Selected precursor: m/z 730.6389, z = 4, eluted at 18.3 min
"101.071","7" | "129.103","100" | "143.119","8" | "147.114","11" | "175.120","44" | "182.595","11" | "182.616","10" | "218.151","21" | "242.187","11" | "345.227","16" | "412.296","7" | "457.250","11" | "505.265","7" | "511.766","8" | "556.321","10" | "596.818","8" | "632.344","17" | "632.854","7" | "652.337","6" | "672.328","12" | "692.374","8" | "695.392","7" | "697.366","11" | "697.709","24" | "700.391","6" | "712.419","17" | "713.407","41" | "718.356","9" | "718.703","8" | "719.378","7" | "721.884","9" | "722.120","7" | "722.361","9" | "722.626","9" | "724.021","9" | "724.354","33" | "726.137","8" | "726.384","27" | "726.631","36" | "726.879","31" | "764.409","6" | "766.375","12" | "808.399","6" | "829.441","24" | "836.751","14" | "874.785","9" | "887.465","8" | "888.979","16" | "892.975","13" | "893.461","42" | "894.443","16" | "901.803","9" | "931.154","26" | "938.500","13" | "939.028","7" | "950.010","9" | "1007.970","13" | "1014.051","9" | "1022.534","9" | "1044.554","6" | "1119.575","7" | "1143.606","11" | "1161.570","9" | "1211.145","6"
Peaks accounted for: immonium Q (101.071), y1-H2O+ (129.103), y1+ (147.114), y2+ (218.151), b2+ (242.187), b4+ (412.296), y5+ (505.265), y9++ (511.766), y11++ (596.818), y12++ (632.344), y6+ (652.337), y19+++ (697.709), b13++ (700.391), parent-H2O++++ (726.137), parent-NH3++++ (726.384), parent-NH3++++ iso1 (726.631), parent-NH3++++ iso2 (726.879), b14++ (764.409), y7+ (766.375), b8+ (829.441), y23+++ (836.751), y16++ (888.979), b17++ (892.975), y25+++ (893.461), y8+ (894.443), y26+++ (931.154), y17++ (938.500), y9+ (1022.534), b10+ (1044.554), b11+ (1143.606)
Interpretation: KLGLSTNDSQVKQQEAGLKQNFGTEAK
Probability correct: 99%
Modified residues: none; Calculated monoisotopic mass: 2918.5098 Da; Error: +5.7 ppm; Intensity explained: 57%; Bonds covered: 18 of 26; Order not shown by the fragments: G3-L4, S5-D8, S9-Q10, K12-Q13, G23-E25

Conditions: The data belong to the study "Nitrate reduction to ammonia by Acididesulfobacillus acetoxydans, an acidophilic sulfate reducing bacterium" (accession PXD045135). The biological material was derived from Acididesulfobacillus acetoxydans. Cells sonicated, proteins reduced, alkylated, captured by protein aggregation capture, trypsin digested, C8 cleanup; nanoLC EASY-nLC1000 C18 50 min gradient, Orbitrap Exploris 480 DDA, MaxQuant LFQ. Sample conditions: strain: DSM 29876; material: cells; medium: anoxic basal medium with glycerol and yeast extract; time: mid-exponential phase; treatment: nitrate as electron acceptor (20 mM nitrate). Protease for the digest: trypsin. The peptide ions were fragmented by HCD; the mass spectrometer was Orbitrap Exploris 480.